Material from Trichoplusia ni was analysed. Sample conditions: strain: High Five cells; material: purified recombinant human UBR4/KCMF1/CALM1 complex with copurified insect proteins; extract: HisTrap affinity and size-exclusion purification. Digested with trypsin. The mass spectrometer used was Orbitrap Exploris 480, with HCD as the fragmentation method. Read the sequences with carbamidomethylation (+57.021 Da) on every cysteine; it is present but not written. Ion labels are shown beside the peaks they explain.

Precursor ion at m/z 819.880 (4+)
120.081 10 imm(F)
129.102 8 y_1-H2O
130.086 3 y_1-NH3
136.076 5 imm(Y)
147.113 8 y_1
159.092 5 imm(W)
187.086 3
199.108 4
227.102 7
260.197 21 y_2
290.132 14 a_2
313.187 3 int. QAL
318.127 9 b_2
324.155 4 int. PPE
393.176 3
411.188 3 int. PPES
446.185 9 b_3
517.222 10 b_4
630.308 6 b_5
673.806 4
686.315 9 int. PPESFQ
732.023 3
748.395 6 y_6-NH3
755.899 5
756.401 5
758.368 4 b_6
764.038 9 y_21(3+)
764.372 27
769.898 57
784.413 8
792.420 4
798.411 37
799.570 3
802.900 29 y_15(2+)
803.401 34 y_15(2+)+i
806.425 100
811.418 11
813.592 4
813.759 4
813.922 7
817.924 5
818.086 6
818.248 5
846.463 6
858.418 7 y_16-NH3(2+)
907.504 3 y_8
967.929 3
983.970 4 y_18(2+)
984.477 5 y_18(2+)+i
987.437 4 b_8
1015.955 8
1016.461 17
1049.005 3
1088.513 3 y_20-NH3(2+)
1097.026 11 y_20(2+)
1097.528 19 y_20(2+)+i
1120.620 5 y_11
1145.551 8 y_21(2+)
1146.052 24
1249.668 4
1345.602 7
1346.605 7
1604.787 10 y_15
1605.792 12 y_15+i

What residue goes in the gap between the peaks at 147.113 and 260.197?
For a gap of 113.084, the match is leucine or isoleucine (L/I), with residue mass 113.084.

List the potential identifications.
MWQALQDNPPESFQPEEEGGVAARYADLK
Est. probability: 90%

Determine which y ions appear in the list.
y1, y2, y8, y11, y15, y18, y20 and y21.

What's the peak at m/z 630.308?
What appears at m/z 630.308 is b_5, namely the first 5 residues (MWQAL), charge 1+.